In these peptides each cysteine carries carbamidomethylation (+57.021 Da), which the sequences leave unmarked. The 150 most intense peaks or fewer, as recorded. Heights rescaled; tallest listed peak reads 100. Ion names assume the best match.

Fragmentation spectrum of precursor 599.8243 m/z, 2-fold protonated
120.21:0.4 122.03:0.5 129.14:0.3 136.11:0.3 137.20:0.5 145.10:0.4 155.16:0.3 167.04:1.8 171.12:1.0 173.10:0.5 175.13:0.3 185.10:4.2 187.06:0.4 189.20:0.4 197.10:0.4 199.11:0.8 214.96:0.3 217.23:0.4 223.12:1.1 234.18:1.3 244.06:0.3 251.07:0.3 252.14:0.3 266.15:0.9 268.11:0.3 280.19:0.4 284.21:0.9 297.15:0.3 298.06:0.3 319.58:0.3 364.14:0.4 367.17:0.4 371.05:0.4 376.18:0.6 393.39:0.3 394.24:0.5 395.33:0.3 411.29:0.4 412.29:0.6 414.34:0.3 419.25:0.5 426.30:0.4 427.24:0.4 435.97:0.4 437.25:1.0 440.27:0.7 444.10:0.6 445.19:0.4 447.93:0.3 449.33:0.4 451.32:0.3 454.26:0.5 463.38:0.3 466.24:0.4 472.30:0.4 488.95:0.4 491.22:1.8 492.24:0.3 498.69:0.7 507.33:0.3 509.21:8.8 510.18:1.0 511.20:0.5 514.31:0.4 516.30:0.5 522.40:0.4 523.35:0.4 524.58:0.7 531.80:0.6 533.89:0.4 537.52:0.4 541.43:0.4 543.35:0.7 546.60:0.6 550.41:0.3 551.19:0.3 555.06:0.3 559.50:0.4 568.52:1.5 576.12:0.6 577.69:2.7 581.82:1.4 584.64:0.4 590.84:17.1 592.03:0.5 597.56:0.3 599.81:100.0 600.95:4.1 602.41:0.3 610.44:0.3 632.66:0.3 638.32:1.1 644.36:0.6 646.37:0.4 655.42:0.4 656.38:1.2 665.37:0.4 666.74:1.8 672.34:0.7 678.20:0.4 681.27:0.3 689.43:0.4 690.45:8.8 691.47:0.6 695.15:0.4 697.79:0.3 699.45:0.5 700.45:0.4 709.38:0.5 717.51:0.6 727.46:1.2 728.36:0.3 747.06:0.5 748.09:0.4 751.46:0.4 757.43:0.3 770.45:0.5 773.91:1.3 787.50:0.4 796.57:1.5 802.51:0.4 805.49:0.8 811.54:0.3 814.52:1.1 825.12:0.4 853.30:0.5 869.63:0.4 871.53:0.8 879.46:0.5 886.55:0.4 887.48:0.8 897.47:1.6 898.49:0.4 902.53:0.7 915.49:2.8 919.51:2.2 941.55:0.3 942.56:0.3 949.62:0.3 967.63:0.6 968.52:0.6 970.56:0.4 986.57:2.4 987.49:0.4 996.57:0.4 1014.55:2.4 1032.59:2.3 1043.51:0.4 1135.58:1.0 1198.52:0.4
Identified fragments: 185.10: y1+ +R(+10), 284.21: y2+ +V, 472.30: y4+ +ST, 543.35: y5+ +A, 690.45: y6+ +F, 805.49: y7+ +D, 919.51: y8+ +N, 1032.59: y9+ +L, 280.19: b2+ +R(+10)L, 394.24: b3+ +N, 509.21: b4+ +D, 656.38: b5+ +F, 727.46: b6+ +A, 814.52: b7+ +S, 915.49: b8+ +T, 1014.55: b9+ +V, 167.04: y1-H2O+, 454.26: y4-H2O+, 787.50: y7-H2O+, 376.18: b3-H2O+, 491.22: b4-H2O+, 638.32: b5-H2O+, 709.38: b6-H2O+, 796.57: b7-H2O+, 897.47: b8-H2O+, 996.57: b9-H2O+, 986.57: a9+, 590.84: prec-H2O++, 120.21: F immonium, 510.18: b4+ M+1, 691.47: y6+ M+1, 728.36: b6+ M+1
Leading candidate: R(+10)LNDFASTVR(+10) - 99%
Mods: a heavy SILAC label on R1 and a heavy SILAC label on R10
Molecular formula: C38[13C]12H83N9[15N]8O16
Precursor mass error: -2.4 ppm
Bonds covered: 9 of 9
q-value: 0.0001
Species: Homo sapiens
Precursor neutral mass: 1197.634 Da
Stretches of unproven order: none

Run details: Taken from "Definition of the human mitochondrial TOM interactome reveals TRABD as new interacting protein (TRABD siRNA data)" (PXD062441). The biological source of the sample is Homo sapiens. Conditions of this sample: strain: HEK293 Flp-In T-REx; material: whole cell lysate; medium: SILAC DMEM high glucose with 10% dialyzed FBS; time: 72 h after siRNA transfection; silac mix: TRABD siRNA versus non-targeting siRNA. The protease here was trypsin. Run on Orbitrap Ascend, fragmented with HCD. Expect fragment mass errors of up to 0.5 m/z.